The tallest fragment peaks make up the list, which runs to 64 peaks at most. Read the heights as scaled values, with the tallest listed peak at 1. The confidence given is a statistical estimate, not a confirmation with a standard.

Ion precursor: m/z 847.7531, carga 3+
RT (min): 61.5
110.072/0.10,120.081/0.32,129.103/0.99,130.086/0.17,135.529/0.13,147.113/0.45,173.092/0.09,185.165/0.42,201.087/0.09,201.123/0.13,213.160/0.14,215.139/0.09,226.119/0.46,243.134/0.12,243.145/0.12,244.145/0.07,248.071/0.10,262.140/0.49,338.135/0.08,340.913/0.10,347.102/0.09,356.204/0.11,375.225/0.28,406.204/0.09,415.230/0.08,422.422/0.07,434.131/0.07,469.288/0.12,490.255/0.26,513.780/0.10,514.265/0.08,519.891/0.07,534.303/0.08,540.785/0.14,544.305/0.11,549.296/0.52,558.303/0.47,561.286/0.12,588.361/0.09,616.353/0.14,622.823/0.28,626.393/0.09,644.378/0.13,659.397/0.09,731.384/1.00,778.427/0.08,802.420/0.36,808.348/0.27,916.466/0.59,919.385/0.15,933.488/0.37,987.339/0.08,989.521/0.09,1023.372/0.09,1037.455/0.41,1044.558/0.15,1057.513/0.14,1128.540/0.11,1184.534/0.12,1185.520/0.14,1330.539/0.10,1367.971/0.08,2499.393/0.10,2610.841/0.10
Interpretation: AQRLFDANKAELFTQSC[Carbamidomethyl]ADLDK (99%)
Mods: carbamidomethylation on C17
Calculated monoisotopic mass: 2540.2329 Da
Precursor mass error: +1.8 ppm
Bond coverage: 17 of 21
Precursor neutral mass: 2540.237 Da
Residues whose order the peaks leave open: A1-R3, T14-Q15, S16-C17
Matched peaks:
110.072/0.10 = unassigned,120.081/0.32 = F immonium,129.103/0.99 = y1-H2O,130.086/0.17 = y1-NH3,135.529/0.13 = unassigned,147.113/0.45 = y1,173.092/0.09 = AE-CO internal,185.165/0.42 = unassigned,201.087/0.09 = AE internal,201.123/0.13 = unassigned,213.160/0.14 = unassigned,215.139/0.09 = EL-CO internal,226.119/0.46 = unassigned,243.134/0.12 = EL internal,243.145/0.12 = NK internal,244.145/0.07 = unassigned,248.071/0.10 = SC[Carbamidomethyl] internal,262.140/0.49 = y2,338.135/0.08 = unassigned,340.913/0.10 = unassigned,347.102/0.09 = C[Carbamidomethyl]AD internal,356.204/0.11 = b3,375.225/0.28 = y3,406.204/0.09 = unassigned,415.230/0.08 = unassigned,422.422/0.07 = unassigned,434.131/0.07 = SC[Carbamidomethyl]AD internal,469.288/0.12 = b4,490.255/0.26 = y4,513.780/0.10 = b9-H2O^2,514.265/0.08 = b9-NH3^2,519.891/0.07 = unassigned,534.303/0.08 = unassigned,540.785/0.14 = unassigned,544.305/0.11 = unassigned,549.296/0.52 = b10-H2O^2,558.303/0.47 = b10^2,561.286/0.12 = y5,588.361/0.09 = a5,616.353/0.14 = b5,622.823/0.28 = b11^2,626.393/0.09 = unassigned,644.378/0.13 = unassigned,659.397/0.09 = unassigned,731.384/1.00 = b6,778.427/0.08 = unassigned,802.420/0.36 = b7,808.348/0.27 = y7,916.466/0.59 = b8,919.385/0.15 = y8-NH3,933.488/0.37 = unassigned,987.339/0.08 = unassigned,989.521/0.09 = unassigned,1023.372/0.09 = unassigned,1037.455/0.41 = y9,1044.558/0.15 = b9,1057.513/0.14 = unassigned,1128.540/0.11 = unassigned,1184.534/0.12 = y10,1185.520/0.14 = unassigned,1330.539/0.10 = unassigned,1367.971/0.08 = unassigned,2499.393/0.10 = unassigned,2610.841/0.10 = unassigned

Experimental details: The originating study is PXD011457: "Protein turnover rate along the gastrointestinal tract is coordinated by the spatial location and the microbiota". The analysed material came from Mus musculus. Sample conditions: fraction: SAX fraction pH 3. The proteins had been digested by trypsin. Fragmentation by HCD.